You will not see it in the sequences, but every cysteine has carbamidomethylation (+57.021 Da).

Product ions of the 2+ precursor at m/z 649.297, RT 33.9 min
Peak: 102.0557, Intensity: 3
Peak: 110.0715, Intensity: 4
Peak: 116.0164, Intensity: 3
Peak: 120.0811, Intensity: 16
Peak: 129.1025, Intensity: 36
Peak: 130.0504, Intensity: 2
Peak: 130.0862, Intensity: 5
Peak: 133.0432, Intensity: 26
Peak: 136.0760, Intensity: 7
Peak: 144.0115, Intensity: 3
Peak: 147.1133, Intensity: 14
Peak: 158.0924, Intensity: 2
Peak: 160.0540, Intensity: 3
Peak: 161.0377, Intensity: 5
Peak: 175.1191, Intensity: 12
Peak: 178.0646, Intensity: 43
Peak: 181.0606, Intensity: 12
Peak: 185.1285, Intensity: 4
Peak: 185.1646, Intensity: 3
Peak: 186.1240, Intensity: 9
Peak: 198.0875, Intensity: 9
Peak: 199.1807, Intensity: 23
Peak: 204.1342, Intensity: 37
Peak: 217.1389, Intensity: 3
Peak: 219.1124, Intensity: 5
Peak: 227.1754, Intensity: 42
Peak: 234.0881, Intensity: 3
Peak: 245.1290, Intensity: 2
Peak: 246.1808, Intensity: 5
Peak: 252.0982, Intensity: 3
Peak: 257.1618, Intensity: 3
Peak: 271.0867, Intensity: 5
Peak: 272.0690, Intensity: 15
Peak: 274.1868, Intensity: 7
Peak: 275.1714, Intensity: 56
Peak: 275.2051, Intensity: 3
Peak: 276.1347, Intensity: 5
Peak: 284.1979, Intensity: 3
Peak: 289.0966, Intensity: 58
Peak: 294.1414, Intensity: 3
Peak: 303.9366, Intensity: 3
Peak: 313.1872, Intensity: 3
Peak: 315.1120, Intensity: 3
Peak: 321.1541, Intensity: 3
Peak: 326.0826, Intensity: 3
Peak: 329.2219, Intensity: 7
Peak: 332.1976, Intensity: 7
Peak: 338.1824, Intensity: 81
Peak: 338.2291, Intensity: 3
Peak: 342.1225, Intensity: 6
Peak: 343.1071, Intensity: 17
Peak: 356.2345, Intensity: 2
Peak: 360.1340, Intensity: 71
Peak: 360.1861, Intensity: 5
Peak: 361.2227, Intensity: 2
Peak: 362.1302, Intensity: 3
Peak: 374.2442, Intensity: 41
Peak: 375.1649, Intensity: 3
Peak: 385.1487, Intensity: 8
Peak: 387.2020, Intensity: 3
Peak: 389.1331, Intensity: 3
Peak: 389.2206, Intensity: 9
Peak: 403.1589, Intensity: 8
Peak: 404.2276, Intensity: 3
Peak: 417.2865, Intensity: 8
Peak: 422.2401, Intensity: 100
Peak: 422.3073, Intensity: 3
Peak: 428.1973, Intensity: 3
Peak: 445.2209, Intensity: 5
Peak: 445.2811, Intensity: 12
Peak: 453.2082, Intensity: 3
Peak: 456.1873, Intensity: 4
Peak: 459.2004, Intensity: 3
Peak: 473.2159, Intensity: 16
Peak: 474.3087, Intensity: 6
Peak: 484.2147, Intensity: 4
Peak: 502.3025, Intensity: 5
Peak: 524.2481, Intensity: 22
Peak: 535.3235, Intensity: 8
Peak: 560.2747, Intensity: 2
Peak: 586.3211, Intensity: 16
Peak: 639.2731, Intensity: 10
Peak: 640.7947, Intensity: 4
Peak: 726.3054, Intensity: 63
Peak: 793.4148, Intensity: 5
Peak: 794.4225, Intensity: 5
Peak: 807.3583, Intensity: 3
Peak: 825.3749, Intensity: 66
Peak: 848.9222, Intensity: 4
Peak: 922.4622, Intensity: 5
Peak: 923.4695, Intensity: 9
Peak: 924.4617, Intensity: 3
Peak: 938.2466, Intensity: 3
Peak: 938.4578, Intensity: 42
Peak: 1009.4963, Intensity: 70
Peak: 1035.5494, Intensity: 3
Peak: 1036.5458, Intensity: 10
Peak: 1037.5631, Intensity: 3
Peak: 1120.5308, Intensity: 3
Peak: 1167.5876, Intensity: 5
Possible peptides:
1. CQALVSDADYR (secure)
Molecular formula: C53H84N16O20S; Theoretical neutral mass: 1296.5769 Da; Explained intensity: 47%; Cleavages seen: 9 of 10; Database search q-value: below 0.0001; Protein: Nebulin (Neb, A0A571BF58); Position in protein: 2367-2377; Taxon: Mus musculus; Neutral mass: 1296.579 Da; Stretches of unproven order: C1-Q2
Assigned peaks:
a1+: 133.04
imm Y: 136.08
y1-NH3+: 158.09
y1+: 175.12
int(AL): 185.13
b2-H2O+: 271.09
b2-NH3+: 272.07
int(ALV): 284.20
b2+: 289.10
int(QAL): 313.19
y2-NH3+: 321.15
y2+: 338.18
b3-H2O+: 342.12
b3-NH3+: 343.11
b3+: 360.13
int(SDAD): 389.13
a4+: 445.22
y3+: 453.21
b4-NH3+: 456.19
b4+: 473.22
y4+: 524.25
y10-H2O++: 560.27
y5+: 639.27
y6+: 726.31
y7-H2O+: 807.36
y7+: 825.37
y8+: 938.46
y9+: 1009.50
y10-NH3+: 1120.53

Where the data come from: Organism of origin: Mus musculus. Tissue proteins run briefly into an SDS-PAGE gel, single band excised, trypsin digested; label-free shotgun LC-MS/MS on a Q Exactive HF; Mascot search against mouse SwissProt. Proteolysis: trypsin. For these measurements the instrument was Q Exactive HF and fragmentation was done by HCD.